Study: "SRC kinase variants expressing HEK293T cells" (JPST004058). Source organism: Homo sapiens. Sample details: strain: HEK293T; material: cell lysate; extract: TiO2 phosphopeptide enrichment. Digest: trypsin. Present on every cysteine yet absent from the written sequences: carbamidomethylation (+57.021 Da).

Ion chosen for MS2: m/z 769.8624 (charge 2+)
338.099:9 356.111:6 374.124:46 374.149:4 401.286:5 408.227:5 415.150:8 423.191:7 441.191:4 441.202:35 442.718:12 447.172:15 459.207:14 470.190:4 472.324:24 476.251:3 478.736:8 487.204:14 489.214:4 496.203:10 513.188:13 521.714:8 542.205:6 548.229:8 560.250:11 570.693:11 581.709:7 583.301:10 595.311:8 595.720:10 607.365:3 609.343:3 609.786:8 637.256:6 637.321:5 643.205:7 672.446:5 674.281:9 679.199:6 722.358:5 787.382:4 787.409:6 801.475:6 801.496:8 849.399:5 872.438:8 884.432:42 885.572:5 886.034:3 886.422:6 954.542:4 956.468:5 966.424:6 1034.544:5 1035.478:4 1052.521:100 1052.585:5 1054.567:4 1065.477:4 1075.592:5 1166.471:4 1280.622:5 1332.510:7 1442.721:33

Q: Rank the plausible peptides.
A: EEDIPAPLNLY[Phospho]GK (prob. 0.99)

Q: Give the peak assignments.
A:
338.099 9 n/a
356.111 6 b3-H2O
374.124 46 b3
374.149 4 n/a
401.286 5 n/a
408.227 5 n/a
415.150 8 n/a
423.191 7 n/a
441.191 4 n/a
441.202 35 n/a
442.718 12 y7++
447.172 15 y3
459.207 14 a4
470.190 4 n/a
472.324 24 n/a
476.251 3 n/a
478.736 8 n/a
487.204 14 b4
489.214 4 n/a
496.203 10 n/a
513.188 13 n/a
521.714 8 n/a
542.205 6 n/a
548.229 8 n/a
560.250 11 y4
570.693 11 n/a
581.709 7 n/a
583.301 10 y10++
595.311 8 n/a
595.720 10 n/a
607.365 3 n/a
609.343 3 n/a
609.786 8 n/a
637.256 6 n/a
637.321 5 n/a
643.205 7 n/a
672.446 5 n/a
674.281 9 y5
679.199 6 n/a
722.358 5 n/a
787.382 4 y6
787.409 6 n/a
801.475 6 n/a
801.496 8 n/a
849.399 5 n/a
872.438 8 n/a
884.432 42 y7
885.572 5 n/a
886.034 3 n/a
886.422 6 n/a
954.542 4 n/a
956.468 5 n/a
966.424 6 n/a
1034.544 5 n/a
1035.478 4 y9-NH3
1052.521 100 y9
1052.585 5 n/a
1054.567 4 n/a
1065.477 4 n/a
1075.592 5 n/a
1166.471 4 n/a
1280.622 5 y11
1332.510 7 n/a
1442.721 33 n/a

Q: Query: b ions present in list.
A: b3 and b4.

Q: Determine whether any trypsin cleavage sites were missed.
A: Missed cleavages: none.